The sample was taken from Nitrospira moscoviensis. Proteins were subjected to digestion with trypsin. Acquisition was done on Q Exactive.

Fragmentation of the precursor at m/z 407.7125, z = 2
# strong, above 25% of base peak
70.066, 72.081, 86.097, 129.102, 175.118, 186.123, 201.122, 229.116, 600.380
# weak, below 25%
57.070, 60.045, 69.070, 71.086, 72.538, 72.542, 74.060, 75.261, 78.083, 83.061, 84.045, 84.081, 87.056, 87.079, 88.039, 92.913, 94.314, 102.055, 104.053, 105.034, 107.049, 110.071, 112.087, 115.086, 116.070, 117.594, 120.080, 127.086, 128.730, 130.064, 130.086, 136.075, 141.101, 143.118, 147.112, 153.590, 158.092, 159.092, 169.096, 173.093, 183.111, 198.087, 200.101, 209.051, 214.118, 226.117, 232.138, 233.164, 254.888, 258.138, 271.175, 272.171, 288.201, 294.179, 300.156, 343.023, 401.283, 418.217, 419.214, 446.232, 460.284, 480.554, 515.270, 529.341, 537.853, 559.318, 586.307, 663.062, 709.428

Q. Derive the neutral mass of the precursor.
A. Evaluating 2 × (m/z − 1.00728) gives 813.410 Da.

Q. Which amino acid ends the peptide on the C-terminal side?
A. Arginine (R)

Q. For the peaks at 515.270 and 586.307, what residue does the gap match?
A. The spacing of 71.037 matches alanine (A), whose residue mass is 71.037.

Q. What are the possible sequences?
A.
  VEAPWGR: 98%

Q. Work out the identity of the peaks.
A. 70.07: Imm-P, 72.08: Imm-V, 84.05: Imm-E-H2O, 102.06: Imm-E, 112.09: Imm-R-NH3, 158.09: y1-NH3, 159.09: Imm-W, 175.12: y1, 201.12: a2, 229.12: b2, 232.14: y2, 258.14: y4++, 300.16: b3, 418.22: y3, 515.27: y4, 586.31: y5

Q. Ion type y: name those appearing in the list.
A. y1, y2, y3, y4 and y5.

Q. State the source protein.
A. Purine catabolism protein PucG (pucG, A0A0K2G960), residues 112 to 118.

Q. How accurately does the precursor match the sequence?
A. Calc. m/z 407.7139, error -3.5 ppm.